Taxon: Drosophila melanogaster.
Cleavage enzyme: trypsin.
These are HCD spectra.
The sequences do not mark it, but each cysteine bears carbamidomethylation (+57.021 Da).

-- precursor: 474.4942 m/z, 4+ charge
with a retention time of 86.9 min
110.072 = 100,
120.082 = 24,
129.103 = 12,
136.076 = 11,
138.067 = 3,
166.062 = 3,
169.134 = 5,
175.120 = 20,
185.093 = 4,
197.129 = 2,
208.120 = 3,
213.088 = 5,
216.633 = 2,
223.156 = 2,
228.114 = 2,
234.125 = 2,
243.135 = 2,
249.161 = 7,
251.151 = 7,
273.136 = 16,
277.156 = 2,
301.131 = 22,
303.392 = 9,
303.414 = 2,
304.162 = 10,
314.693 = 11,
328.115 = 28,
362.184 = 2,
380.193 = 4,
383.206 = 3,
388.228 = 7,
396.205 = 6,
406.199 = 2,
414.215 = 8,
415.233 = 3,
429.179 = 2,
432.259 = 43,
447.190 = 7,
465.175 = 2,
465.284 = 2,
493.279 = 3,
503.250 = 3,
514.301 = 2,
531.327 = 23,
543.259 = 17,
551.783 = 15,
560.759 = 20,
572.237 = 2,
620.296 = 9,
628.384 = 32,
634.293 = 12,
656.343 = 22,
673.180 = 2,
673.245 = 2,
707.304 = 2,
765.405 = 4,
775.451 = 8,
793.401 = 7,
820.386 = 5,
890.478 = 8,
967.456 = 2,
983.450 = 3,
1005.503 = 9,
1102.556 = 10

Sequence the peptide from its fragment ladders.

Charge 4+ and m/z 474.4942 put the neutral mass of the precursor at 1893.948 Da.

y series from the C-terminal end, starting value H2O + H+ (19.018):
y1 175.120: +156.102 = R
y2 304.162: +129.042 = E
y3 432.259: +128.097 = K
y4 531.327: +99.068 = V
y5 628.384: +97.057 = P
y6 775.451: +147.067 = F
y7 890.478: +115.027 = D
y8 1005.503: +115.025 = D
y9 1102.556: +97.053 = P
Delta (MH+ - last y): 792.40 = a gap of unknown composition

Here is the b series, read from the N-terminus and starting from a proton (1.007):
b2 301.131: +300.124 = possibly H + Y, or N + W
b3 414.215: +113.084 = L/I
b4 543.259: +129.044 = E
b5 656.343: +113.084 = L/I
b6 793.401: +137.058 = H

The steps fix <300.124>LELHPDDFPVKER, where a mass stands for residues that they leave open. L is written for L/I.

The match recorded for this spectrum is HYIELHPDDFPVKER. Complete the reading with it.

HY weighs 300.122, for the gap of 300.124.
The peptide's calculated mass is 1893.937 Da.

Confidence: 99%
Peak assignments:
110.072 imm. H
432.259 y3
628.384 y5
328.115 PDD internal
120.082 imm. F
531.327 y4
656.343 b5
301.131 b2
175.120 y1
560.759 b9 2+
543.259 b4
273.136 a2
551.783 y9 2+
634.293 b10 2+
136.076 imm. Y
314.693 y5 2+
304.162 y2
1102.556 y9
1005.503 y8
775.451 y6
414.215 b3
890.478 y7
793.401 b6
251.151 LH internal
249.161 YI-CO internal
388.228 y6 2+
396.205 b3-H2O
213.088 PD internal
169.134 PV-CO internal
380.193 ELH internal
765.405 a6
185.093 PD-CO internal
415.233 y3-NH3
493.279 IELH internal
503.250 b8 2+
208.120 y3-NH3 2+
465.175 HPDD internal
406.199 YIE internal
277.156 YI internal
216.633 y3 2+
223.156 LH-CO internal
243.135 IE internal
514.301 y4-NH3
362.184 ELH-H2O internal
572.237 PDDFP internal
197.129 PV internal